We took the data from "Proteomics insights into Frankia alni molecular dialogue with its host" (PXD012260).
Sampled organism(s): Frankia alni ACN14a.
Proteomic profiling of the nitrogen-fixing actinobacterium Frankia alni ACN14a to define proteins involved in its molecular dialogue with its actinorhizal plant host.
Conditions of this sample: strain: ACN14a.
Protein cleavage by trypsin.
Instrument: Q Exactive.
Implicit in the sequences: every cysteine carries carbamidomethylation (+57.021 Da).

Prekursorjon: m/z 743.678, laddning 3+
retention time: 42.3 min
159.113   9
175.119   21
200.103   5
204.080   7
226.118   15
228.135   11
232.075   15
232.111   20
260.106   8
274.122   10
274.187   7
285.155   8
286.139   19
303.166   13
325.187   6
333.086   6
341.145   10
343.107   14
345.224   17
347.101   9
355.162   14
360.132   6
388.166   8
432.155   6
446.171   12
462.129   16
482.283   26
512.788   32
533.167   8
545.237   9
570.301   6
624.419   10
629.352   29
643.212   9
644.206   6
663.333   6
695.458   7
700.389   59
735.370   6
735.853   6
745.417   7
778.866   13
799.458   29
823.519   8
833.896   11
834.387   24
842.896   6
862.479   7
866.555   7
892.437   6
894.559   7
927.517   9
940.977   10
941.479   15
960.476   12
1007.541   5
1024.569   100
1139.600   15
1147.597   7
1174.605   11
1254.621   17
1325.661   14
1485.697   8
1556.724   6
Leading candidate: GDLCVQACADDPQVAFHAVR (confidence 0.99)
PTMs: only the fixed ones
Monoisotopic mass: 2228.0103 Da
Matched intensity: 76%
Backbone bonds with an ion: 17 of 19
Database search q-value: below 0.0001
Source protein: Deferrochelatase (FRAAL1401, Q0RQW3)
Precursor neutral mass: 2228.012 Da
Residues the ladder does not order: G1-L3
Annotation: 175.119 -> y1+; 200.103 -> internal QA; 204.080 -> internal AC-CO; 226.118 -> internal PQ; 228.135 -> internal VQ; 232.075 -> internal AC; 232.111 -> internal CV-CO; 260.106 -> internal CV; 274.122 -> internal LC; 274.187 -> y2+; 286.139 -> b3+; 325.187 -> internal PQV; 341.145 -> internal DPQ; 345.224 -> y3+; 347.101 -> internal CAD; 360.132 -> internal QAC; 388.166 -> internal CVQ; 446.171 -> b4+; 462.129 -> internal CADD; 482.283 -> y4+; 512.788 -> y9++; 545.237 -> b5+; 570.301 -> y10++; 629.352 -> y5+; 663.333 -> y12++; 700.389 -> y6+; 778.866 -> y14++; 799.458 -> y7+; 833.896 -> y15-H2O++; 834.387 -> y15-NH3++; 842.896 -> y15++; 892.437 -> y16++; 927.517 -> y8+; 1007.541 -> y9-NH3+; 1024.569 -> y9+; 1139.600 -> y10+; 1254.621 -> y11+; 1325.661 -> y12+; 1485.697 -> y13+; 1556.724 -> y14+